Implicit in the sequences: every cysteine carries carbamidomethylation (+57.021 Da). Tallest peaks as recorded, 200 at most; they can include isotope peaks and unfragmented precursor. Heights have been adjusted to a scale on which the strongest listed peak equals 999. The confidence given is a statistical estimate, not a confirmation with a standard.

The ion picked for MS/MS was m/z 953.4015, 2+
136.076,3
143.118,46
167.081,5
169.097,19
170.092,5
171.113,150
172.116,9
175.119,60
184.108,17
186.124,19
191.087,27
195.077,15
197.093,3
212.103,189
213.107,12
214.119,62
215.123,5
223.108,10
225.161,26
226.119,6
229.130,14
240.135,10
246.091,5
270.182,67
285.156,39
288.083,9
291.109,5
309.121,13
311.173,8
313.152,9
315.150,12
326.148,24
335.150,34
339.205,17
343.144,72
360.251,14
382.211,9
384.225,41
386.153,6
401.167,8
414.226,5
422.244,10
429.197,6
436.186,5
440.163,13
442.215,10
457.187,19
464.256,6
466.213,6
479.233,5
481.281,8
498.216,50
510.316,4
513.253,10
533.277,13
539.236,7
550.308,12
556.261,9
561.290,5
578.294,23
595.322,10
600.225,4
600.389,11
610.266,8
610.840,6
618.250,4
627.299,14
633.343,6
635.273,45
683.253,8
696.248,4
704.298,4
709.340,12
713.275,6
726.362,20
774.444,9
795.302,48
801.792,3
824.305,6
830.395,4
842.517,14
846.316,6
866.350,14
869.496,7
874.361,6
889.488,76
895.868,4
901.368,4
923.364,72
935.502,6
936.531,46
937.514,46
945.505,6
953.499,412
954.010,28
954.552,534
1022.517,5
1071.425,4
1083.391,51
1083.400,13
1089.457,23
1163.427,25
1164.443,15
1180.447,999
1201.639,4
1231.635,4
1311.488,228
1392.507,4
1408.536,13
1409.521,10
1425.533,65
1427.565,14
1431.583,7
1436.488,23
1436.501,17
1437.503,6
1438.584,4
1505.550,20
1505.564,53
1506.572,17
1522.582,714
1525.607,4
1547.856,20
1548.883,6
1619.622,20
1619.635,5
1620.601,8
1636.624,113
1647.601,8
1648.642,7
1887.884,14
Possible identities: {"VAVNPNMPCGACHYCR": 0.99}
Explained intensity: 63% | Cleavages seen: 13 of 15 | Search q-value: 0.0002 | Neutral mass: 1904.788 Da
Peak assignments: 136.076 Imm-Y, 143.118 a2, 171.113 b2, 172.116 b2 isotope, 175.119 y1, 184.108 internal NP-CO, 186.124 internal VN-CO, 212.103 internal NP, 213.107 internal NP isotope, 214.119 internal VN, 215.123 internal VN isotope, 246.091 internal NM, 270.182 b3, 285.156 internal AVN, 311.173 internal VNP, 326.148 internal NPN, 335.150 y2, 343.144 internal PNM, 382.211 internal AVNP, 384.225 b4, 386.153 internal PCGA, 457.187 internal NPNM, 464.256 b5-NH3, 481.281 b5, 498.216 y3, 578.294 b6-NH3, 595.322 b6, 600.225 internal PNMPC, 618.250 y4-NH3, 635.273 y4, 709.340 b7-NH3, 713.275 y11 2+, 726.362 b7, 795.302 y5, 923.364 y7, 1083.391 y8, 1163.427 y9-NH3, 1180.447 y9, 1311.488 y10, 1425.533 y11, 1505.550 y12-NH3, 1522.582 y12, 1636.624 y13

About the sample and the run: The sample comes from Streptomyces rimosus subsp. rimosus. Conditions of this sample: material: cells. Digestion of the proteins employed trypsin. Mass spectrometer: Q Exactive HF. Peaks come from MaxQuant's processed lists, in which most multiply charged fragments are given as 1+.